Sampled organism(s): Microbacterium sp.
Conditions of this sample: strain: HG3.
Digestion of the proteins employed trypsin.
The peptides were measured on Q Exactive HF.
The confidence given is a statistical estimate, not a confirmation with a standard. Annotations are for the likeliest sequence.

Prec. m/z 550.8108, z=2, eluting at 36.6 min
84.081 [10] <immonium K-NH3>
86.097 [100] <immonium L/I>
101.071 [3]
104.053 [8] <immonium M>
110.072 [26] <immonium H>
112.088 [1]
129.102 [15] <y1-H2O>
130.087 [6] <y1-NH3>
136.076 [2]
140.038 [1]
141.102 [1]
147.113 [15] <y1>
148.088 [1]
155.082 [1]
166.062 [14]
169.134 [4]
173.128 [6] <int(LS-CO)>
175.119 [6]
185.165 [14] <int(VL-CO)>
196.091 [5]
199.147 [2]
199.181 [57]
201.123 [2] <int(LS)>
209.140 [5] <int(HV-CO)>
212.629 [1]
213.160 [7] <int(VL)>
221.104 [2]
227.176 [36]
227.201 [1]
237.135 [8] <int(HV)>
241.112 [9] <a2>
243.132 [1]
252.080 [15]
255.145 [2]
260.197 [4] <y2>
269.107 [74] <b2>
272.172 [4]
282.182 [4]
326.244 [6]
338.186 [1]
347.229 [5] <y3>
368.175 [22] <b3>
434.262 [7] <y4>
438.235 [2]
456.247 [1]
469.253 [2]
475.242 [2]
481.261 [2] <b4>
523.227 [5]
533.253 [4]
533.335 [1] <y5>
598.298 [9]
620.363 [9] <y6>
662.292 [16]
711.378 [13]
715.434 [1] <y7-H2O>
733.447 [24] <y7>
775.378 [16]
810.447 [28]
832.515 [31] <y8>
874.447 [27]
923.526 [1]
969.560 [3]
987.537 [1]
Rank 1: MHVLSVSSLK 99%
Elemental formula: C48H85N13O14S; Calculated monoisotopic mass: 1099.6060 Da; Order taken from the database: M1-H2
Likely interfering peptide: IIVIEM[Oxidation]NPR [z=2] - y1 (175.12) | b2 (227.18) | y2 (272.17) | b3 (326.24) | y4 (533.25) | y5 (662.29) | y6 (775.38) | y7 (874.45) | y8 (987.54)